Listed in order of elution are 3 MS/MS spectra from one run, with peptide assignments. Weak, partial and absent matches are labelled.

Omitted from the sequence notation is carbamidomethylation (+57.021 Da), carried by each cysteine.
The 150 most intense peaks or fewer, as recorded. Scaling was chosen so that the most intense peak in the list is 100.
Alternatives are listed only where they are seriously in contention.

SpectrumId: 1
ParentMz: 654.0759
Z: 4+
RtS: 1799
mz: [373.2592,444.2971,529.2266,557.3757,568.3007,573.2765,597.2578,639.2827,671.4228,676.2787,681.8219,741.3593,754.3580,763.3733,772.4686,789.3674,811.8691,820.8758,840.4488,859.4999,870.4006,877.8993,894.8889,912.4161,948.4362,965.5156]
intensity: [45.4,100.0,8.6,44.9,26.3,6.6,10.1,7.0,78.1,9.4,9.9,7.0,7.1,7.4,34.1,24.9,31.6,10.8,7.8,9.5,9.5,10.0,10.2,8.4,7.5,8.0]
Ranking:
  QCKEFIKNDNTFDNSTNIAVVR [90%]
Elemental formula: C111H177N33O38S; Bond coverage: 8 of 21; Protein's organism: Arabidopsis thaliana
Fragment assignments: y3 at 373.2592; y4 at 444.2971; y5 at 557.3757; b9-H2O++ at 573.2765; y6 at 671.4228; b5-NH3 at 676.2787; b12-H2O++ at 754.3580; b12++ at 763.3733; y7 at 772.4686; b6-NH3 at 789.3674; b13-H2O++ at 811.8691; b13++ at 820.8758; y8 at 859.4999; b14++ at 877.8993; b15-H2O++ at 912.4161

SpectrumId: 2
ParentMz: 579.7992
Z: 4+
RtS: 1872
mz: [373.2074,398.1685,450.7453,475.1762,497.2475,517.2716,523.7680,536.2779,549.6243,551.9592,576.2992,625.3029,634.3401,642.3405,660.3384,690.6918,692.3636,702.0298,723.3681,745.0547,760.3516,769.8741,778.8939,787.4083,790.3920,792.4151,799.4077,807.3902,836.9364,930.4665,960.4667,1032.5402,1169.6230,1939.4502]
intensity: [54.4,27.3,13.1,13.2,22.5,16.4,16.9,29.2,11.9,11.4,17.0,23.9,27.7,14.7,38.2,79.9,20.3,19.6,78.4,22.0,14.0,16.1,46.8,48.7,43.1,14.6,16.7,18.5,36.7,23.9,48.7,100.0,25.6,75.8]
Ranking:
  VFPNGEVQYLHPKDGVYPEK [90%]
Elemental formula: C108H158N26O31; Bond coverage: 9 of 19
Fragment assignments: y3 at 373.2074; internal PNGE at 398.1685; b5-H2O at 497.2475; y4 at 536.2779; y10-H2O++ at 576.2992; internal PKDGVY at 660.3384; y18+++ at 690.6918; y6 at 692.3636; y12++ at 723.3681; y13-NH3++ at 778.8939; y13++ at 787.4083; y7 at 807.3902; y14++ at 836.9364; y9 at 1032.5402

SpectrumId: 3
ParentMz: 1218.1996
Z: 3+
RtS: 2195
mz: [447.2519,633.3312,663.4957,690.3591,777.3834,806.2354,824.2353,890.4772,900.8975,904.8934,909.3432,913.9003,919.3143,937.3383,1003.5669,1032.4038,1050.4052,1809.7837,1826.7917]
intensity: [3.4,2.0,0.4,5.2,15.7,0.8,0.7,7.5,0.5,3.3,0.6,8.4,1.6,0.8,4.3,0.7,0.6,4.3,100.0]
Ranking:
  EDGWMEIELGEFFNEGGLM[Oxidation]SSDEIEMSALENK [35%]
  EDGWMEIELGEFFNEGGLMSSDEIEM[Oxidation]SALENK [20%]
  other [45%]
The site of the modification is ambiguous.
Fragment assignments (first sequence): y17-H2O++ at 904.8934; y17++ at 913.9003; y17-NH3 at 1809.7837; b15 at 1826.7917

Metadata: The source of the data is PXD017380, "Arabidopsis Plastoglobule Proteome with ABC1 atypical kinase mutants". The sample was sourced from Arabidopsis thaliana. Sample conditions: strain: Col-0; time: 2.5 weeks growth; medium: soil, 16 hour photoperiod. The digesting enzyme was trypsin. The instrument in this experiment was Q Exactive.